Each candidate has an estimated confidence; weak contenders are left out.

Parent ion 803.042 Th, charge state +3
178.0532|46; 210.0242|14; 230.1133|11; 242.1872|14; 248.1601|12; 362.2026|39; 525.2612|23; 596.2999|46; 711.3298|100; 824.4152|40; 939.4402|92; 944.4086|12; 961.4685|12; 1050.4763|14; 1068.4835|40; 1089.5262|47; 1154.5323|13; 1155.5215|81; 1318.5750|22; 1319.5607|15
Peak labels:
ion	m/z
y2 +TK	248.1601
y3 +N	362.2026
y4 +Y	525.2612
y5 +A	596.2999
y6 +D	711.3298
y7 +L	824.4152
y8 +D	939.4402
y9 +Q[+0.9840]	1068.4835
y10 +S	1155.5215
y11 +Y	1318.5750
b2 +LK	242.1872
b9	1089.5262
y9-18	1050.4763
TQ internal	230.1133
Peptide call: LKTQFNNNEYSQ[+0.9840]DLDAYNTK
Confidence in the match: 0.95
Calculated mass: 2406.0975 Da | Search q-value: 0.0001 | Source protein: Apolipoprotein B-100 (APOB, P04114) | Position in protein: 1983-2002 | Residues whose order the peaks leave open: L1-K2, T3-E9, T19-K20

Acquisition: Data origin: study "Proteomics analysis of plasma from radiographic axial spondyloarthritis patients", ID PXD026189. The sample comes from Homo sapiens. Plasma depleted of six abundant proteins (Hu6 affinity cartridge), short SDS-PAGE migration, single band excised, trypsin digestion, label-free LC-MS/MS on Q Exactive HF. For digestion, trypsin was used. Measurements were performed with Q Exactive HF as the instrument.